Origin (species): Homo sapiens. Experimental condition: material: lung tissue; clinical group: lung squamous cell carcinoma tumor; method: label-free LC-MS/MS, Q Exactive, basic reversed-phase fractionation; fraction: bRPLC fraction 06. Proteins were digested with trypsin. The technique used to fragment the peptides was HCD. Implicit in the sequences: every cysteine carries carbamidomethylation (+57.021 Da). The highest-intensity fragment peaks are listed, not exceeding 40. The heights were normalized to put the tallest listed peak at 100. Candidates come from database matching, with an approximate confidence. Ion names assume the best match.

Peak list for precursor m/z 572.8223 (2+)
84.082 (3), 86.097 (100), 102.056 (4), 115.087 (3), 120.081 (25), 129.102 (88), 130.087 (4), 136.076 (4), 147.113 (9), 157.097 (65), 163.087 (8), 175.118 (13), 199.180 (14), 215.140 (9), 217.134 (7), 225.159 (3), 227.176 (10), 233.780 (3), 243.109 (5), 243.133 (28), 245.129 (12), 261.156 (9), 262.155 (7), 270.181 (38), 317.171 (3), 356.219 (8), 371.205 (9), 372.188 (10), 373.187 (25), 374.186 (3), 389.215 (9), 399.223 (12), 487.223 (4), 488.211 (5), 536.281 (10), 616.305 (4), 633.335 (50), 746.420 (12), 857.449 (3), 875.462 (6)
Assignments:
  84.08 Imm-K-NH3
  86.10 Imm-L/I
  102.06 Imm-E
  120.08 Imm-F
  129.10 a1+
  130.09 y1-NH3+
  147.11 y1+
  157.10 b1+
  215.14 int(IE-CO)
  217.13 int(PF-CO)
  243.11 int(QN)
  243.13 int(IE)
  245.13 int(PF)
  261.16 y2+
  270.18 b2+
  317.17 y5++
  356.22 int(IEL)
  371.21 y3-H2O+
  372.19 y3-NH3+
  373.19 int(PFQ)
  389.22 y3+
  399.22 b3+
  536.28 y4+
  616.31 y5-NH3+
  633.34 y5+
  746.42 y6+
  857.45 y7-H2O+
  875.46 y7+
Sequence: [Carbamyl]-IIELPFQNK
Conf.: almost certain, 99%
Runners-up: none
Mass error: +1.1 ppm
Intensity explained: 88%
Protein: Serpin B5 (SERPINB5, P36952)
Position in protein: 216-224
Precursor neutral mass: 1143.630 Da